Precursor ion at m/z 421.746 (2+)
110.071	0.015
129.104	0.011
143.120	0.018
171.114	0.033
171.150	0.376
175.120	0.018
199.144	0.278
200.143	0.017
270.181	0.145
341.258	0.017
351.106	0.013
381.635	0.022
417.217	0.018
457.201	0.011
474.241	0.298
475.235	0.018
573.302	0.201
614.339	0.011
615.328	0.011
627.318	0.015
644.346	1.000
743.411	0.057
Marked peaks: [(175.12, "y1 +R"), (417.22, "y4 +QGG"), (474.24, "y5 +G"), (573.30, "y6 +V"), (644.35, "y7 +A"), (743.41, "y8 +V"), (199.14, "b2 +VV"), (270.18, "b3 +A"), (627.32, "y7-NH3"), (171.15, "a2"), (171.11, "internal VA")]
Suggested sequence: VVAVGQGGR 0.99
PTMs: none | Chemical formula: C35H63N13O11 | Calculated mass: 841.4770 Da | Bonds covered: 6 of 8 | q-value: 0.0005 | Observed mass: 841.477 Da | Order not fixed by the main ion series: Q6-G8

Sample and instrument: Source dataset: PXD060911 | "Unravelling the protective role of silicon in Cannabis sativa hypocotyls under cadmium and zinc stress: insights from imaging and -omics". Origin (species): Cannabis sativa. Enzymatic digestion was performed using trypsin. The instrument was TripleTOF 6600, and the fragmentation method was CID.